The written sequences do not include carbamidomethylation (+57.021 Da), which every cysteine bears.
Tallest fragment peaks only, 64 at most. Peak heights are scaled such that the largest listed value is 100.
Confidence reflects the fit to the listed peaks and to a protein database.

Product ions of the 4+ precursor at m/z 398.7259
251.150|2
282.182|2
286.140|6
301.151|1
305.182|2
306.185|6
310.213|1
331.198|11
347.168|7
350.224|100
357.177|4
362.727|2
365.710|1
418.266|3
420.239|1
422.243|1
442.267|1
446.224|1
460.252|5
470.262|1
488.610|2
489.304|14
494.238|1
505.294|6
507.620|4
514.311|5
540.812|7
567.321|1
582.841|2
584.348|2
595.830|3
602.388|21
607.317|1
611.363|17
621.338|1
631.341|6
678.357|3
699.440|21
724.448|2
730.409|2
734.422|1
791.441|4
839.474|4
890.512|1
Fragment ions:
331.198  y3 +PSK
446.224  y4 +D
631.341  y6 +GK
730.409  y7 +V
365.710  y7++
514.311  y10++ +IAL
582.841  y11++ +H
488.610  y14+++ +GEL
507.620  y15+++ +G
678.357  b7
Candidate sequences:
  AGGELHIALVGKDPSK, probability 0.90
Modifications: none
Formula: C70H118N20O22
Precursor error: +1.0 ppm
Bond coverage: 9 of 15
Protein match: Electron transfer flavoprotein subunit alpha (etfA, Q1CZW7)
Location: 34-49
Organism: Myxococcus xanthus
Likely co-fragmented peptide: IAGIDLPPNKR, 3+, precursor 398.57. Ions: b5 470.262, y5 611.363, y6 724.448, y7 839.474

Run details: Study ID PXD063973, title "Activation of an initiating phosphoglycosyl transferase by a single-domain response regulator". The specimen is from Myxococcus xanthus DK 1622. The sample: strain: DK1622 background; material: cells. For digestion, trypsin was used. Instrument: Orbitrap Exploris 480; fragmentation: HCD.